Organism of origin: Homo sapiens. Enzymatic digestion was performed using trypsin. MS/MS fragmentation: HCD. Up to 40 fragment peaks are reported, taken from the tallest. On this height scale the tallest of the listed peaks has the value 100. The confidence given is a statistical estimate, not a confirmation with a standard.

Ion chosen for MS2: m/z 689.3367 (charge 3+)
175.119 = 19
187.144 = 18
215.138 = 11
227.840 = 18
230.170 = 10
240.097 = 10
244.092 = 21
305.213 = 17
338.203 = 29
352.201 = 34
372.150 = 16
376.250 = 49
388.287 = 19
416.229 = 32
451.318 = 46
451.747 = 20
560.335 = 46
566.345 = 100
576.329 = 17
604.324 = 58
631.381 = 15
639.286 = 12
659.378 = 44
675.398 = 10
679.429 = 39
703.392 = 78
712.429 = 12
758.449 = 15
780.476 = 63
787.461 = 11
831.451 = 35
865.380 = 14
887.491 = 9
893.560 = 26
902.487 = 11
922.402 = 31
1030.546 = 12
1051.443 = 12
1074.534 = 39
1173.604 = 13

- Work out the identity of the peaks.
  175.119 (y1), 639.286 (y4), 865.380 (y6), 922.402 (y7), 1051.443 (y8), 376.250 (b1), 659.378 (b3), 758.449 (b4), 887.491 (b5), 631.381 (a3), 305.213 (whole tag)

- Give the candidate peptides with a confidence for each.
  [TMTpro]-APWVEQEGPEYWDR 99%

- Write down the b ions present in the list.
  b1, b3, b4 and b5.

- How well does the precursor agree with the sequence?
  The theoretical m/z is 689.3361, which gives an error of +0.8 ppm.